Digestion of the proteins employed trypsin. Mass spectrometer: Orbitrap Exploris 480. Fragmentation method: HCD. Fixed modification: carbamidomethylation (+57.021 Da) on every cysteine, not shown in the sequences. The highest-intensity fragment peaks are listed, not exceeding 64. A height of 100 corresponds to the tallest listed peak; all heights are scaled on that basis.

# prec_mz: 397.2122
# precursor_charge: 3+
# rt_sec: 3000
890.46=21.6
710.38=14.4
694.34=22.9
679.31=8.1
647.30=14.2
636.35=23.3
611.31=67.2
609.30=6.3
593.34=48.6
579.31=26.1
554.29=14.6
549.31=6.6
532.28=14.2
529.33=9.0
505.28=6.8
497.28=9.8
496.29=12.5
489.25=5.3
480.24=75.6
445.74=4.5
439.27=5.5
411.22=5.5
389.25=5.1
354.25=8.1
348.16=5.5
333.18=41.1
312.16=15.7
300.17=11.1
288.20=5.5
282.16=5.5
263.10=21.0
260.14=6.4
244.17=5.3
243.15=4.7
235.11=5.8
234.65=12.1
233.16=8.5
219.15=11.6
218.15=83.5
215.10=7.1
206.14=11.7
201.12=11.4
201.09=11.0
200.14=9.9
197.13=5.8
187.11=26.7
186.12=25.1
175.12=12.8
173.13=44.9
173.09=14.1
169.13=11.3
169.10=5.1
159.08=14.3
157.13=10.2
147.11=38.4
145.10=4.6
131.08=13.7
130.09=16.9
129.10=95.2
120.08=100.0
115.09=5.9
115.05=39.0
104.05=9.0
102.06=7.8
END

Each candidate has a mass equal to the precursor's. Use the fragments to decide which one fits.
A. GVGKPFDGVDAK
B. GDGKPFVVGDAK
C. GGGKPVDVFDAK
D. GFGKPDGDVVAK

The answer is GGGKPVDVFDAK, option C.

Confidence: 99%
Annotated peaks: 147.11 -> y1+, 218.15 -> y2+, 333.18 -> y3+, 480.24 -> y4+, 579.31 -> y5+, 694.34 -> y6+, 890.46 -> y8+, 445.74 -> y8++, 115.05 -> b2+, 300.17 -> b4+, 496.29 -> b6+, 611.31 -> b7+, 710.38 -> b8+, 129.10 -> y1-H2O+, 130.09 -> y1-NH3+, 200.14 -> y2-H2O+, 201.12 -> y2-NH3+, 282.16 -> b4-H2O+, 169.13 -> internal-PV-CO, 186.12 -> internal-GK, 187.11 -> internal-VD-CO, 197.13 -> internal-PV, 215.10 -> internal-VD, 235.11 -> internal-FD-CO, 243.15 -> internal-GGK, 263.10 -> internal-FD, 312.16 -> internal-PVD, 411.22 -> internal-PVDV, 120.08 -> imm F